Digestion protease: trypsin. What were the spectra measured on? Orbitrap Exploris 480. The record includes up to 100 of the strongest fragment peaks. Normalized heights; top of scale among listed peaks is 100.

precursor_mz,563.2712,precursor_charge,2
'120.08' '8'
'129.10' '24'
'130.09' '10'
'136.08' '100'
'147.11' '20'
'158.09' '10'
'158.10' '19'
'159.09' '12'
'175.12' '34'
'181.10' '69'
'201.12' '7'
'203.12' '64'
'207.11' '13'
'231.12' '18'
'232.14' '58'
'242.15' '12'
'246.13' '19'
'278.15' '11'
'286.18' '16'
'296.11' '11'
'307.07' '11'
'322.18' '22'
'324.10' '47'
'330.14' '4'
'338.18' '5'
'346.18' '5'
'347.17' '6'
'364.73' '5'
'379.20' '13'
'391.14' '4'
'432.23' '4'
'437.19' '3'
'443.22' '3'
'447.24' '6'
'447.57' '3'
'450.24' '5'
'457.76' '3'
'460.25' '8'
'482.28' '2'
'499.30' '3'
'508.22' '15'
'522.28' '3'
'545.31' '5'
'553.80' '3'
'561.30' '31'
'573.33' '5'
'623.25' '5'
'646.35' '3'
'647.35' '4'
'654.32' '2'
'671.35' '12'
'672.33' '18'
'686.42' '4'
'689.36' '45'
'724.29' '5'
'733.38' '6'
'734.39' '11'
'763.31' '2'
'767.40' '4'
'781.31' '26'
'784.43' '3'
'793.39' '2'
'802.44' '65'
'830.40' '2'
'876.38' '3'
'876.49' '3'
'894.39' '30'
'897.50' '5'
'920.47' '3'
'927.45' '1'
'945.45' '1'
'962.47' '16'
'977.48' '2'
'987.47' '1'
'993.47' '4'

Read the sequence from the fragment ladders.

Neutral precursor mass: 1124.528 Da, from m/z 563.2712 at charge 2+.

For the y series, read from the C-terminus and start from water plus a proton (19.018):
y1 175.12: +156.10 = R
y2 232.14: +57.02 = G
y3 347.17: +115.03 = D
y4 460.25: +113.08 = L/I
y5 561.30: +101.05 = T
y6 689.36: +128.06 = Q
y7 802.44: +113.08 = L/I
y8 962.47: +160.03 = C(+57.02)
End of the y ladder to MH+: 163.07 = Y

b series from the N-terminal end, starting value H+ (1.007):
b2 324.10: +323.09 = a gap, perhaps C(+57.02) + Y
b3 437.19: +113.09 = L/I
b ion 894.39: +457.20 = a gap, left open
Last b -> MH+ - H2O (whole peptide): 213.13 = a gap, perhaps G + R

Sequence matched: YC(cam)IQTLDGR (theoretical mass 1124.528 Da). The steps do not tell L from I, so the letters chosen there are not shown by the ladders.

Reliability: confident
Assigned peaks:
136.08 → immonium Y
158.09 → y1-NH3+
175.12 → y1+
232.14 → y2+
242.15 → internal IQ
296.11 → a2+
324.10 → b2+
330.14 → y3-NH3+
347.17 → y3+
437.19 → b3+
443.22 → y4-NH3+
460.25 → y4+
561.30 → y5+
671.35 → y6-H2O+
672.33 → y6-NH3+
689.36 → y6+
784.43 → y7-H2O+
802.44 → y7+
876.38 → b7-H2O+
894.39 → b7+
945.45 → y8-NH3+
962.47 → y8+